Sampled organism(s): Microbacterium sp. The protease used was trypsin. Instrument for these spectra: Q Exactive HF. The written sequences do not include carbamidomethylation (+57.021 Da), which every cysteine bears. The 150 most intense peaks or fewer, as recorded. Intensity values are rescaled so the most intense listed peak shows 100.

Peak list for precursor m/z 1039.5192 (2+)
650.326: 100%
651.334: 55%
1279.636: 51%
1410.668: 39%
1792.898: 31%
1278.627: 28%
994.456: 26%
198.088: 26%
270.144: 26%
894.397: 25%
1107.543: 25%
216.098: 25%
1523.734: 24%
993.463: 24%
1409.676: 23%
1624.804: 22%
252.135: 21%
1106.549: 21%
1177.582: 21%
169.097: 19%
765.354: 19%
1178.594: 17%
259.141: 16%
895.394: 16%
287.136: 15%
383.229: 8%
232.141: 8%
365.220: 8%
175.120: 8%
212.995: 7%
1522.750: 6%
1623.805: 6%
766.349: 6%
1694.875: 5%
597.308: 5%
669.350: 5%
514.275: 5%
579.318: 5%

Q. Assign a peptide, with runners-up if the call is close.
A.
#1 ASGAPATLMTALVEDPTGYGR, near certain

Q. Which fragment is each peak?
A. 650.33 [y6]; 651.33 [y6 M+1]; 1410.67 [y13 M+1]; 1278.63 [y12]; 198.09 [b3-H2O]; 270.14 [internal-PAT]; 894.40 [y8]; 1107.54 [y10 M+1]; 216.10 [b3]; 993.46 [y9]; 1409.68 [y13]; 252.14 [internal-PAT-H2O]; 1106.55 [y10]; 1177.58 [y11]; 169.10 [internal-AP]; 765.35 [y7]; 1178.59 [y11 M+1]; 259.14 [a4]; 895.39 [y8 M+1]; 287.14 [b4]; 383.23 [internal-PATL]; 232.14 [y2]; 175.12 [y1]; 1522.75 [y14]; 1623.81 [y15]

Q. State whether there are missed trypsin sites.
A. Zero missed sites.